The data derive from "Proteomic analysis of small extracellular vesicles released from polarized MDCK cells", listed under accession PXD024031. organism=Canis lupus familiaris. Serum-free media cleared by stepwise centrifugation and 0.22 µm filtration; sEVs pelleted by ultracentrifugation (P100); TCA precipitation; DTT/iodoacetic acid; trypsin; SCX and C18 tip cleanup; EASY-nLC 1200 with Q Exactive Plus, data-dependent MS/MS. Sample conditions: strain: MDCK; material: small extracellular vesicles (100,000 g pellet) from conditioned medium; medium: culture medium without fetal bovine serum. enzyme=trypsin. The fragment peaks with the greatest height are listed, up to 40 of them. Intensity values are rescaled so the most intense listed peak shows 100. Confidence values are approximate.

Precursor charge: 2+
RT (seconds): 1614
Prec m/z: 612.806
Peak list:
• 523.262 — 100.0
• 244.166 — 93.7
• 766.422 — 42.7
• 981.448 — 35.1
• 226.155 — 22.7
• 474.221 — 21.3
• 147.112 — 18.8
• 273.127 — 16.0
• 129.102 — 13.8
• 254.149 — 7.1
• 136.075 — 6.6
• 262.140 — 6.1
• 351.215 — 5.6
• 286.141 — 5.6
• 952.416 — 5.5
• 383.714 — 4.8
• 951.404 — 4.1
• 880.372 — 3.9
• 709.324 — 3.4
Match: (ac)-MVADPPRGDPK
Estimated confidence: probable
Modifications: acetylation on the N-terminus
Elemental formula: C52H85N15O17S
Share of listed intensity explained: 86%
Backbone bonds with an ion: 4 of 10
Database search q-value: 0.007
Source protein: Amino acid transporter (SLC1A5, K7ZSN9)
Interpreted peaks: PPRGD internal = 523.26, y2+ = 244.17, y7+ = 766.42, b9+ = 981.45, y2-H2O+ = 226.16, y1+ = 147.11, b2+ = 273.13, y1-H2O+ = 129.10, PPR internal = 351.22, VAD internal = 286.14, y7++ = 383.71